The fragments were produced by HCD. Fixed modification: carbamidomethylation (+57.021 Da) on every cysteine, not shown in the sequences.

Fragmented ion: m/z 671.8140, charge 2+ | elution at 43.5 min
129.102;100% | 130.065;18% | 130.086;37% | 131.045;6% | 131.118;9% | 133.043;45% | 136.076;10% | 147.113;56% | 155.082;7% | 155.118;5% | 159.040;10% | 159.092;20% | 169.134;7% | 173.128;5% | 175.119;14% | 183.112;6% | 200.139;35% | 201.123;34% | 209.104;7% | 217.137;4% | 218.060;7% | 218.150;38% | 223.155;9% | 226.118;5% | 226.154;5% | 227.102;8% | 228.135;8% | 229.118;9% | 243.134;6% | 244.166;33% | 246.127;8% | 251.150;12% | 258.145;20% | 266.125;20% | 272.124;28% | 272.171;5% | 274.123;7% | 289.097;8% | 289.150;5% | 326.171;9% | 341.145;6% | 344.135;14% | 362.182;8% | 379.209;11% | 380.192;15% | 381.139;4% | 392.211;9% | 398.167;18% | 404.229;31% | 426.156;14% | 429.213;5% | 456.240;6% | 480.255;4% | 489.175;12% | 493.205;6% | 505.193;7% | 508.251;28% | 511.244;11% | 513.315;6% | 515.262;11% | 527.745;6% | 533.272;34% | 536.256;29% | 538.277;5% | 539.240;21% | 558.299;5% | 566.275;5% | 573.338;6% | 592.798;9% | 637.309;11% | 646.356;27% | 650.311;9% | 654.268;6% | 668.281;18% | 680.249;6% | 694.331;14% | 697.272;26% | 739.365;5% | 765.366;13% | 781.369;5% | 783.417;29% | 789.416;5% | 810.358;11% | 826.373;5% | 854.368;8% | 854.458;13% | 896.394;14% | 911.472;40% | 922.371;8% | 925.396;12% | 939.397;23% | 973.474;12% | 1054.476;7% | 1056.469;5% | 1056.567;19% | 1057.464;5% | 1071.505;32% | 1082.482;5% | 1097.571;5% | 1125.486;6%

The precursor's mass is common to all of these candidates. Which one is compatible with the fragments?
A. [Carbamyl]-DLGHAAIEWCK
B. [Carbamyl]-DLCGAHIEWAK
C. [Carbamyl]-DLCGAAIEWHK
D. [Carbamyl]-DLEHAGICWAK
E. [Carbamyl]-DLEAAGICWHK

[Carbamyl]-DLCGAHIEWAK, candidate B. Counting the matched b and y ions gives 6 for A, 20 for B, 12 for C, 10 for D and 6 for E.

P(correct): 99%
Peak labels:
129.10 → y1-H2O
130.09 → y1-NH3
131.05 → a1
133.04 → immonium C(cam)
147.11 → y1
159.04 → b1
159.09 → immonium W
200.14 → y2-H2O
201.12 → y2-NH3
209.10 → int. AH
218.06 → int. CG
218.15 → y2
223.16 → int. HI-CO
243.13 → int. IE
246.13 → int. LC-CO
251.15 → int. HI
266.13 → int. GAH
272.12 → b2
274.12 → int. LC
289.10 → int. CGA
362.18 → int. HIE-H2O
379.21 → int. GAHI
380.19 → int. HIE
392.21 → y6++
404.23 → y3
426.16 → int. CGAH
429.21 → int. IEW
456.24 → y8++
489.18 → b4
515.26 → y4-H2O
527.75 → y9-NH3++
533.27 → y4
536.26 → y9++
566.28 → int. HIEW
592.80 → y10++
646.36 → y5
697.27 → b6
783.42 → y6
810.36 → b7
854.46 → y7
911.47 → y8
939.40 → b8
1054.48 → y9-NH3
1071.51 → y9
1125.49 → b9